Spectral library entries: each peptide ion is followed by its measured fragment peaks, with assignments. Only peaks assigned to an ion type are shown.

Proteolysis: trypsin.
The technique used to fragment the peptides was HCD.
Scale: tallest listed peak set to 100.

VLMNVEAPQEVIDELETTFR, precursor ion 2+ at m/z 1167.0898
(175.119 5) = y1; (185.165 7) = a2; (186.123 4) = int NV-28; (213.159 11) = b2; (214.118 5) = int NV; (226.119 4) = int PQ; (229.118 2) = int VE; (246.090 10) = int MN; (322.186 3) = y2; (343.159 4) = int NVE
(344.200 2) = b3; (345.158 9) = int MNV; (355.161 6) = int PQE; (359.174 6) = int LMN; (414.196 4) = int NVEA; (423.235 5) = y3; (430.248 4) = a4; (441.215 2) = b4-17; (454.230 6) = int PQEV; (458.242 12) = b4
(524.282 10) = y4; (540.285 4) = b5-17; (557.311 10) = b5; (653.326 6) = y5; (669.328 3) = b6-17; (686.355 7) = b6; (740.365 12) = y12^2+; (757.389 13) = b7; (766.408 8) = y6; (788.893 4) = y13^2+
(877.433 3) = y7-18; (895.449 18) = y7; (1010.480 11) = y8; (1123.562 13) = y9; (1158.585 2) = parent-17^2+; (1222.632 9) = y10; (1351.669 6) = y11; (1479.744 2) = y12; (1558.773 3) = y13-18; (1576.784 100) = y13
(1647.821 28) = y14; (1758.855 4) = y15-18; (1776.867 30) = y15; (1875.934 5) = y16; (1989.985 2) = y17
Estimated confidence: 99%

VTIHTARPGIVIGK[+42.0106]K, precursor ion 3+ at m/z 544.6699
(126.092 64) = Imm-K(ac)-17; (129.102 31) = y1-18; (130.086 22) = y1-17; (147.113 27) = y1; (171.113 10) = int GI; (173.128 28) = a2; (183.113 14) = b2-18; (187.144 24) = int TI-28; (197.129 13) = int TI-18; (201.123 26) = b2
(215.139 24) = int TI; (239.115 8) = int HT; (251.150 11) = int IH; (270.181 7) = int GIV; (296.197 10) = b3-18; (317.219 12) = y2; (374.240 28) = y3; (390.230 7) = b7^2+; (423.272 7) = a4; (440.270 66) = y12^3+
(451.266 7) = b4; (477.965 37) = y13^3+; (487.323 13) = y4; (511.647 23) = y14^3+; (523.809 7) = b10^2+; (538.668 33) = parent-18^3+; (540.848 19) = y10^2+; (586.391 7) = y5; (591.373 87) = y11^2+; (650.899 21) = y12-18^2+
(659.901 100) = y12^2+; (716.443 35) = y13^2+; (766.967 13) = y14^2+; (853.549 14) = y8; (1181.737 9) = y11
Estimated confidence: 90%